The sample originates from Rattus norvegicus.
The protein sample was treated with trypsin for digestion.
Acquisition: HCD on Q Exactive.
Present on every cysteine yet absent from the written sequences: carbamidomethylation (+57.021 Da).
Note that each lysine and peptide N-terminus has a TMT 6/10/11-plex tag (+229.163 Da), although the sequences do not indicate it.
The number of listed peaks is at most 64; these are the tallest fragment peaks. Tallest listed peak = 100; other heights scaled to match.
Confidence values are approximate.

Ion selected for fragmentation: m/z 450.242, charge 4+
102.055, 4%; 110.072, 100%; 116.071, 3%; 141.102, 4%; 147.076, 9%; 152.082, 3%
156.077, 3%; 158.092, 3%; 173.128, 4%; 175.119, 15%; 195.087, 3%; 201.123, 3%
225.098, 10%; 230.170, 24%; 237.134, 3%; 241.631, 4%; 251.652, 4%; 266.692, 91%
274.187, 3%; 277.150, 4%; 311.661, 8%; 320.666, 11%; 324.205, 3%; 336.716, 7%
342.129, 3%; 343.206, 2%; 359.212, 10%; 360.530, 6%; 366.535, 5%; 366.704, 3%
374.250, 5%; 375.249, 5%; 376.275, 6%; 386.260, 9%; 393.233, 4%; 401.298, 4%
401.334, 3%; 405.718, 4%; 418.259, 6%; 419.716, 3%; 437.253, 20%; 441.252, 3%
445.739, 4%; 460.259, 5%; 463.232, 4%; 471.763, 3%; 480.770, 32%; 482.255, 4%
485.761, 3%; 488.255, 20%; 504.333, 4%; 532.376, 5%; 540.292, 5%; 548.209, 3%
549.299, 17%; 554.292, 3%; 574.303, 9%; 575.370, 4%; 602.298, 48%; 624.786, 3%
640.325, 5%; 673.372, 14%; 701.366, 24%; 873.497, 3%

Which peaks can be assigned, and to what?
y(1)+ at 175.119 | y(2)+ at 532.376 | y(2)++ at 266.692 | y(3)++ at 324.205 | y(5)+ at 873.497 | y(5)++ at 437.253 | y(6)++ at 480.770 | y(7)++ at 549.299 | y(7)+++ at 366.535 | b(1)+ at 359.212 | b(2)+ at 488.255 | b(3)+ at 602.298 | b(4)+ at 701.366 | b(5)++ at 419.716 | b(6)++ at 463.232 | y(1)-NH3+ at 158.092 | y(6)-H2O++ at 471.763 | y(7)-H2O++ at 540.292 | b(9)-H2O++ at 624.786 | a(2)+ at 460.259 | a(3)+ at 574.303 | a(4)+ at 673.372 | precursor-H2O++++ at 445.739 | internal HS at 225.098 | internal VH at 237.134 | internal PED at 342.129 | E immonium at 102.055 | H immonium at 110.072 | cleaved tag at 230.170

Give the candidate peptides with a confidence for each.
1. EENVHSPEDKR - 99%

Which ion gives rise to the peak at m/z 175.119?
The peak at m/z 175.119 is y(1)+: the last residue (R), charge 1+.

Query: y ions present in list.
y1, y2, y3, y5, y6 and y7.

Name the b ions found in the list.
b1, b2, b3, b4, b5 and b6.

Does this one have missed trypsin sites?
Yes, 1; the enzyme did not cut after K10.